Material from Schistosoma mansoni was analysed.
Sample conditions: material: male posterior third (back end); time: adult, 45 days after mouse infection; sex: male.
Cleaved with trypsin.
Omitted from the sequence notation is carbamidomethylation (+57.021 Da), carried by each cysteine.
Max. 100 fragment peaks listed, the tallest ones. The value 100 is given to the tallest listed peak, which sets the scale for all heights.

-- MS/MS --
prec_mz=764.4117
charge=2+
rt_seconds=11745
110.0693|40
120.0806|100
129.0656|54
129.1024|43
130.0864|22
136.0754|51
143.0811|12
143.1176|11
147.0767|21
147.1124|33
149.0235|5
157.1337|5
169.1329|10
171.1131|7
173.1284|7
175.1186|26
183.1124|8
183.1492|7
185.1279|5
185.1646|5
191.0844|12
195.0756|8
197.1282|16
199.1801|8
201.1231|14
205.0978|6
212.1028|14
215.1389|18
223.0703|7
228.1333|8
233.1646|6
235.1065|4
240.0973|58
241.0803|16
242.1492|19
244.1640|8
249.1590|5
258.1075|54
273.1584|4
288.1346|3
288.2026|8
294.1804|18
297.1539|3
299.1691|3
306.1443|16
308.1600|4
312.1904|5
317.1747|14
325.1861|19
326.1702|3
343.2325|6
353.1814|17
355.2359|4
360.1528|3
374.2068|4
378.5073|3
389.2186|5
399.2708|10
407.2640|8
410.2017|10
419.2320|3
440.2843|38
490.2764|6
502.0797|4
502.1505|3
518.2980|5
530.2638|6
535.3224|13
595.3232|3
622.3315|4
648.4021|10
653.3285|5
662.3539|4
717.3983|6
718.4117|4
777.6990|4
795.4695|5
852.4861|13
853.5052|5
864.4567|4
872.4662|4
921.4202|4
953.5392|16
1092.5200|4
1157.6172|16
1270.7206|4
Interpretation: EQIGFTGFLQLFK
Estimated confidence: 99%
Modifications: none
Chemical formula: C74H110N16O19
Monoisotopic mass: 1526.8133 Da
Precursor error: -2.9 ppm
Explained intensity: 44%
Bonds covered: 10 of 12
Neutral mass: 1526.809 Da
Identified fragments: 147.11 y1 | 294.18 y2 | 407.26 y3 | 535.32 y4 | 648.40 y5 | 795.47 y6 | 852.49 y7 | 953.54 y8 | 1157.62 y10 | 1270.72 y11 | 258.11 b2 | 129.10 y1-H2O | 130.09 y1-NH3 | 518.30 y4-NH3 | 240.10 b2-H2O | 241.08 b2-NH3 | 353.18 b3-H2O | 410.20 b4-H2O | 288.13 internal-GFT-H2O | 299.17 internal-QIG | 306.14 internal-GFT | 389.22 internal-FLQ | 120.08 imm(F)